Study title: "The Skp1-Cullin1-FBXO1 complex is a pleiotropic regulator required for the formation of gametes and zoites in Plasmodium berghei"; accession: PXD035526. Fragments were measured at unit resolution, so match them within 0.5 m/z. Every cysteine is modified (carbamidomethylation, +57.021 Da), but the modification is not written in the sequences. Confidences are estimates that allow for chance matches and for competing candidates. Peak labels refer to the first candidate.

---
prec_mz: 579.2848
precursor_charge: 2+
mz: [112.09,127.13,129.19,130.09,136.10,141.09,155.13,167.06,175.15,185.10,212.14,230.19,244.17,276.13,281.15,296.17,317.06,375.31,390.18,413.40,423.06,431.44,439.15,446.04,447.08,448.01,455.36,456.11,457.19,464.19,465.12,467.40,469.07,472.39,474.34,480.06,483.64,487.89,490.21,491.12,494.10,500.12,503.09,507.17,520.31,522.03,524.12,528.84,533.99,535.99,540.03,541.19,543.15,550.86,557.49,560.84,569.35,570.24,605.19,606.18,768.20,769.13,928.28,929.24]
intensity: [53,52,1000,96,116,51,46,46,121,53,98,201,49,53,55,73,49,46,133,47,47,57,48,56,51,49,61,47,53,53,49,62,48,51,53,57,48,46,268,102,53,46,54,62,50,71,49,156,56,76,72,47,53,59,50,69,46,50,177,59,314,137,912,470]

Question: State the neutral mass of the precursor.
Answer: It is 1156.555 Da, since (m/z − 1.00728) × 2 gives that value.

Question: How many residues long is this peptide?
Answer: Number of residues: 9.

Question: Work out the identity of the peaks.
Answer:
ion	m/z
y1	175.15
y2	276.13
y4	490.21
y5	605.19
y6	768.20
y7	928.28
y8++	528.84
b2	230.19
b3	390.18
b2-H2O	212.14
immonium Y	136.10
y4 isotope	491.12
y5 isotope	606.18
y7 isotope	929.24

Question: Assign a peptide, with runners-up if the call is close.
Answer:
#1 TKCYDTITR (prob. 99%)

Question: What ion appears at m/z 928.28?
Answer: What appears at m/z 928.28 is y7, namely the last 7 residues (CYDTITR), charge 1+.

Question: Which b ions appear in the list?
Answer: b2 and b3.

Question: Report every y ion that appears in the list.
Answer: y1, y2, y4, y5, y6, y7 and y8.